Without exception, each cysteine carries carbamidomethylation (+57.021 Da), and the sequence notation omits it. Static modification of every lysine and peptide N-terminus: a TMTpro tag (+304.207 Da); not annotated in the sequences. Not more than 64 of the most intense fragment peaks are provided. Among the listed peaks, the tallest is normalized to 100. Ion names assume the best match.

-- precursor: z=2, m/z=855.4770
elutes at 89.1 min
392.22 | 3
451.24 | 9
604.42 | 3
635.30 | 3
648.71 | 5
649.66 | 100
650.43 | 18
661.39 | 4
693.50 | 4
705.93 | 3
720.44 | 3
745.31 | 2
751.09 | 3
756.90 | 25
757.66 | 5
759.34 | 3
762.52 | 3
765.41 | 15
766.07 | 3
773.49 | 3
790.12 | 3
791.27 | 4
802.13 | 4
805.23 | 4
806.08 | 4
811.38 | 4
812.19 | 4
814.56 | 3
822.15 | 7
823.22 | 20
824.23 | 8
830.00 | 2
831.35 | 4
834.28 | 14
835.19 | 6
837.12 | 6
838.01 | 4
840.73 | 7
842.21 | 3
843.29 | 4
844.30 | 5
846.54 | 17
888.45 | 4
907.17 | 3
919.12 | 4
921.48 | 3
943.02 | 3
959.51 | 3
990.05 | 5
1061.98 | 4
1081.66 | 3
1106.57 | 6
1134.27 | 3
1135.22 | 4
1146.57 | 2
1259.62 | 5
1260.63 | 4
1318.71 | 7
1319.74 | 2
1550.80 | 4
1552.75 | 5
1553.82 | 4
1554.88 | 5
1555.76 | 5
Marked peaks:
| m/z | ion |
|---|---|
| 451.24 | y1 |
| 693.50 | y3 |
| 959.51 | y5 |
| 1106.57 | y6 |
| 1318.71 | y8 |
| 392.22 | b1 |
| 604.42 | b3 |
| 888.45 | b5 |
| 1146.57 | b7 |
| 1259.62 | b8 |
| 846.54 | precursor-H2O++ |
| 1260.63 | b8 M+1 |
| 1319.74 | y8 M+1 |
Candidate peptides:
1) SPDFHEEIK, 99%
Modifications: only the fixed ones
Monoisotopic mass: 1708.9281 Da
Share of listed intensity explained: 16%
Bond coverage: 7 of 8
Species: Homo sapiens
Residues the ladder does not order: P2-D3

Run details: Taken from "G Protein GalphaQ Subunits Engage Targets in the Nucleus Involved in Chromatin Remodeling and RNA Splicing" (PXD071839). Sample species: Homo sapiens. Sample conditions: strain: HEK293A; material: cells; extract: streptavidin pulldown of biotinylated proteins; multiplexed conditions: Galphaq(Q209L)-TurboID, Galphaq(wild type)-TurboID, TurboID-CaaX control. For digestion, trypsin was used. Instrument and fragmentation method: Orbitrap Fusion, CID. Fragment tolerance: 0.5 m/z.